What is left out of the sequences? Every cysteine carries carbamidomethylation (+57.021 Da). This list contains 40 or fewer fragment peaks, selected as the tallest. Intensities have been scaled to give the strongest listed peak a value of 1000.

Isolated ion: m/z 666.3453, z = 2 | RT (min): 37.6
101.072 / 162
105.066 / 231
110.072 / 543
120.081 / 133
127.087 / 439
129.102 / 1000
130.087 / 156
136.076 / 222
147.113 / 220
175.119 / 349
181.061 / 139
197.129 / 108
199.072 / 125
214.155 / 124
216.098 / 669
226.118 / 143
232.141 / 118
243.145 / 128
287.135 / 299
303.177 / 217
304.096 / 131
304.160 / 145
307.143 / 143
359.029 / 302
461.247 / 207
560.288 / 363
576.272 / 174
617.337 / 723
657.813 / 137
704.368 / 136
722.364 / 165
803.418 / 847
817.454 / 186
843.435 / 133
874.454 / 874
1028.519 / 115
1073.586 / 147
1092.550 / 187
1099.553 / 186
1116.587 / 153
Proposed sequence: SQAK[Carbamyl]AWGVTQGR
P(correct): 90%
Modified residues: carbamylation on K4; Formula: C56H90N20O18; Precursor error: +1.4 ppm; Matched intensity: 43%; Bonds covered: 8 of 11; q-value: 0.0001; Species: Dreissena polymorpha; Measured neutral mass: 1330.676 Da; Order taken from the database: S1-Q2, G7-V8, T9-Q10
Peak labels:
imm Q 101.072
y1 175.119
b2-NH3 199.072
b2 216.098
y2 232.141
internal-AK[Carbamyl] 243.145
b3 287.135
y4 461.247
y6 617.337
y7 803.418
y8 874.454
y9-NH3 1028.519
y10 1116.587

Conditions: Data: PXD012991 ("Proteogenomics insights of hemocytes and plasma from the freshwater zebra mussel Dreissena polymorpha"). Sample source (organism): Dreissena polymorpha. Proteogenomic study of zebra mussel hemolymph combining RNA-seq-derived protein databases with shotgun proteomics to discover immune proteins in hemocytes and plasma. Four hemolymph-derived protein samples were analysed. Cleaved with trypsin. Instrument = Q Exactive.